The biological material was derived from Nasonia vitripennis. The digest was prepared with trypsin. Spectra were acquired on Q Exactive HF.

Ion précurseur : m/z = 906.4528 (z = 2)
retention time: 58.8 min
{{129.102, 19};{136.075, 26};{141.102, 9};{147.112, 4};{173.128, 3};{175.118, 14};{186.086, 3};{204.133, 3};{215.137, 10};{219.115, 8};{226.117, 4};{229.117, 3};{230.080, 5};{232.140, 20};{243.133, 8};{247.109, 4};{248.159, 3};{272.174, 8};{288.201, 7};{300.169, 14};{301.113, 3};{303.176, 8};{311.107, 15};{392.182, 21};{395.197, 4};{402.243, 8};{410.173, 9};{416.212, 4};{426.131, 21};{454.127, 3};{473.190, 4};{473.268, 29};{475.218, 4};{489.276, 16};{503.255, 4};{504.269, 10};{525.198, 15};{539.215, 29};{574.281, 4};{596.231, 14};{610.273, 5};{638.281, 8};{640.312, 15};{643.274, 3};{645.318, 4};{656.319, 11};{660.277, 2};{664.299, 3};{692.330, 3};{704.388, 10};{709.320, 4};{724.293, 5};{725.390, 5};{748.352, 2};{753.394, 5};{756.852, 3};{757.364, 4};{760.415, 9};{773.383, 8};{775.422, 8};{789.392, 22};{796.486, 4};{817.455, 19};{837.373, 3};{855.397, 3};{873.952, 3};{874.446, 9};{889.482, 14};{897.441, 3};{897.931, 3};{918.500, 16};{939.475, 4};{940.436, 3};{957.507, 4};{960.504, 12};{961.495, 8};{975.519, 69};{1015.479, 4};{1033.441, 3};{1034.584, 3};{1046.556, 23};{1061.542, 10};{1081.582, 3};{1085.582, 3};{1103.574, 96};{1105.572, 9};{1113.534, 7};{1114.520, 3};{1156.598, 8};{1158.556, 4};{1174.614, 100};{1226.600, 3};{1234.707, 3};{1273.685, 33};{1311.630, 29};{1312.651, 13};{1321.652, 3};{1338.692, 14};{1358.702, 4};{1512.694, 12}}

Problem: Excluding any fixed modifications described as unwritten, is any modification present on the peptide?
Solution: Yes: oxidation on M4.

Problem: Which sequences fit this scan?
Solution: IDYM[Oxidation]VAGAGTGGTISGIGR
Match probability: 99%

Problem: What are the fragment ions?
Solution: 1174.61 (y14), 1103.57 (y13), 975.52 (y11), 1273.69 (y15), 539.22 (b4), 136.08 (imm(Y)), 1046.56 (y12), 426.13 (int. DYM[Oxidation]), 392.18 (b3), 232.14 (y2), 817.46 (y9), 489.28 (y5), 918.50 (y10), 311.11 (int. YM[Oxidation]), 525.20 (int. DYM[Oxidation]V), 175.12 (y1), 215.14 (int. TI), 410.17 (int. YM[Oxidation]V), 874.45 (prec-CH4SO²⁺), 402.24 (y4), 638.28 (b5), 1156.60 (y14-H2O), 773.38 (b8-CH4SO), 219.12 (int. M[Oxidation]V-CO), 475.22 (b4-CH4SO), 574.28 (b5-CH4SO), 247.11 (int. M[Oxidation]V), 645.32 (b6-CH4SO), 709.32 (b6), 957.51 (y11-H2O), 897.44 (prec-H2O²⁺), 897.93 (prec-NH3²⁺), 1085.58 (y13-H2O), 837.37 (b8), 229.12 (b2)
Apparently also in the isolation window: NADYITVHTPLIPQTK, 2+, precursor 905.99. Ions: 147.11 (y1), 186.09 (b2), 248.16 (y2), 301.11 (b3), 473.27 (y4), 796.49 (y7), 1015.48 (b9), 1234.71 (y11)